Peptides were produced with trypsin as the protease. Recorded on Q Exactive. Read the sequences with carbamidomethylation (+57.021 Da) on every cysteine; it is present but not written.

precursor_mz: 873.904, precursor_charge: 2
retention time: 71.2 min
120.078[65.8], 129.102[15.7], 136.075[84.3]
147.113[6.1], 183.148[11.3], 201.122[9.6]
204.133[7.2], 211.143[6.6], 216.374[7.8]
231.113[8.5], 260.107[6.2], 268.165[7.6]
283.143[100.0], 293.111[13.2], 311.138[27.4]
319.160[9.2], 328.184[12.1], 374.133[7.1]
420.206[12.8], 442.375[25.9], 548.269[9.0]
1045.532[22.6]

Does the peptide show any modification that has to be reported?
Yes (deamidation on N13).

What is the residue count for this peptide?
15 residues long.

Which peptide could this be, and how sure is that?
* FYEFDPIGVMQTN[Deamidated]GK	almost certain, 98%

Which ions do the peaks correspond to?
immonium F	120.078
y(1)-H2O	129.102
immonium Y	136.075
y(1)	147.113
PI-CO internal	183.148
y(2)	204.133
PI internal	211.143
VM internal	231.113
MQ internal	260.107
PIG internal	268.165
a(2)	283.143
YE internal	293.111
b(2)	311.138
y(3)	319.160
y(4)	420.206
y(5)	548.269
y(10)	1045.532

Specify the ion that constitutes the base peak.
That's a(2) at m/z 283.143, in other words the first 2 residues (FY), charge 1+, minus CO.

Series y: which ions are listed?
y1, y2, y3, y4, y5 and y10.